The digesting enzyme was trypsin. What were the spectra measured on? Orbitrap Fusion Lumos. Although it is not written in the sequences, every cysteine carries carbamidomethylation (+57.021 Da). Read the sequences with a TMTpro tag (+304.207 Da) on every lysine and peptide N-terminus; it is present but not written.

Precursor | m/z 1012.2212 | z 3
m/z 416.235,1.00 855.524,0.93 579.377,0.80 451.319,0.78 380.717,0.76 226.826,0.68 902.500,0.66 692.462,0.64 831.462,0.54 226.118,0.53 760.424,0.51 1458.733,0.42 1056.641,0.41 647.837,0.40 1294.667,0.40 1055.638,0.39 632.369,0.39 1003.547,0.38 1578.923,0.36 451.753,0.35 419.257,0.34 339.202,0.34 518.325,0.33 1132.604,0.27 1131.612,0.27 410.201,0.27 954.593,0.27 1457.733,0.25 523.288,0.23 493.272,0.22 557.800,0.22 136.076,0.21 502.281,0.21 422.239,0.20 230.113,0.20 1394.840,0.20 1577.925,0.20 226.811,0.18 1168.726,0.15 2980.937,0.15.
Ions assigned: 136.08 (imm. Y); 226.12 (int. PQ); 230.11 (int. TQ); 339.20 (int. PQI); 410.20 (int. PSPQ); 419.26 (b1); 451.32 (y1); 518.33 (b2); 523.29 (int. PSPQI); 579.38 (y2); 632.37 (b3); 692.46 (y3); 760.42 (b4); 831.46 (b5); 855.52 (y4); 902.50 (b6); 954.59 (y5); 1003.55 (b7); 1055.64 (y6); 1056.64 (y6 13C); 1131.61 (b8); 1168.73 (y7); 1294.67 (b9); 1457.73 (b10); 1458.73 (b10 13C); 1577.93 (y11); 1578.92 (y11 13C)
Candidates:
1. NVNQAATQYYPSPQITVYLQK (99%)
Monoisotopic mass: 3033.6421 Da
Intensity explained: 70%
Backbone bonds with an ion: 17 of 20
Neutral mass: 3033.642 Da